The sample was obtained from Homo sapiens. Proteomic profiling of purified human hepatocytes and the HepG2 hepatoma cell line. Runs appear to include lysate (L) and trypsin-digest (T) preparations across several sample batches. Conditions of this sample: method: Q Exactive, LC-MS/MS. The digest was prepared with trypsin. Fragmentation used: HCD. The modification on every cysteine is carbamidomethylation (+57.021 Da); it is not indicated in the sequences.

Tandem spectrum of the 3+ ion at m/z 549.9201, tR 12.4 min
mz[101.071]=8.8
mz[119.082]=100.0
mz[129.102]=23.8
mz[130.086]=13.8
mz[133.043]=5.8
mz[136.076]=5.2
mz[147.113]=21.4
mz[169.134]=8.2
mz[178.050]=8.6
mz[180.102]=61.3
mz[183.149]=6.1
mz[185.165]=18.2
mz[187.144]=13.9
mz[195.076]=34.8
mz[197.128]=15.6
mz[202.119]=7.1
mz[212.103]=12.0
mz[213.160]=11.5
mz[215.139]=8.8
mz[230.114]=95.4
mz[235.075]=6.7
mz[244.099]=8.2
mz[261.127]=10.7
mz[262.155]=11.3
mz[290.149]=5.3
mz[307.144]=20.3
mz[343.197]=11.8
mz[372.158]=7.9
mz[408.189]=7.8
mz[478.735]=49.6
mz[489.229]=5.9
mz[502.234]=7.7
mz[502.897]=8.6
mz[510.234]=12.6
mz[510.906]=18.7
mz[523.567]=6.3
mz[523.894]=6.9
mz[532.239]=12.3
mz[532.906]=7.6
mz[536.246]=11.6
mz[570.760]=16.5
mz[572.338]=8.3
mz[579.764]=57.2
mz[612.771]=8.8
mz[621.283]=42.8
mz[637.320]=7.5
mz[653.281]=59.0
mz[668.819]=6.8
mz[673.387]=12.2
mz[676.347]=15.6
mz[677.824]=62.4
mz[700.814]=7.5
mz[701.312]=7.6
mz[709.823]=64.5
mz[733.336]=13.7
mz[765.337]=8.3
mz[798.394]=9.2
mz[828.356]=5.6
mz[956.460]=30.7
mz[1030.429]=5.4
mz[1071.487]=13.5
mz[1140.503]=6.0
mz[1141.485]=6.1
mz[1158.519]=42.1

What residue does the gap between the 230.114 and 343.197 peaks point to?
A gap of 113.083 fits leucine or isoleucine (L/I), residue mass 113.084.

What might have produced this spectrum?
TQLM[Oxidation]SDGTSRFTCK (prob. 0.99)

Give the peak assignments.
* 147.113 = y1
* 307.144 = y2
* 408.189 = y3
* 798.394 = y6
* 956.460 = y8
* 478.735 = y8 2+
* 1071.487 = y9
* 536.246 = y9 2+
* 1158.519 = y10
* 579.764 = y10 2+
* 653.281 = y11 2+
* 709.823 = y12 2+
* 230.114 = b2
* 343.197 = b3
* 129.102 = y1-H2O
* 130.086 = y1-NH3
* 1140.503 = y10-H2O
* 1141.485 = y10-NH3
* 570.760 = y10-H2O 2+
* 621.283 = y11-CH4SO 2+
* 677.824 = y12-CH4SO 2+
* 700.814 = y12-H2O 2+
* 701.312 = y12-NH3 2+
* 765.337 = y13-NH3 2+
* 212.103 = b2-H2O
* 202.119 = a2
* 235.075 = internal M[Oxidation]S
* 261.127 = internal LM[Oxidation]
* 101.071 = imm. Q
* 133.043 = imm. C(cam)

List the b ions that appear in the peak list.
b2 and b3.

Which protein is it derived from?
Alcohol dehydrogenase 6 (ADH6, P28332), residues 121 to 134.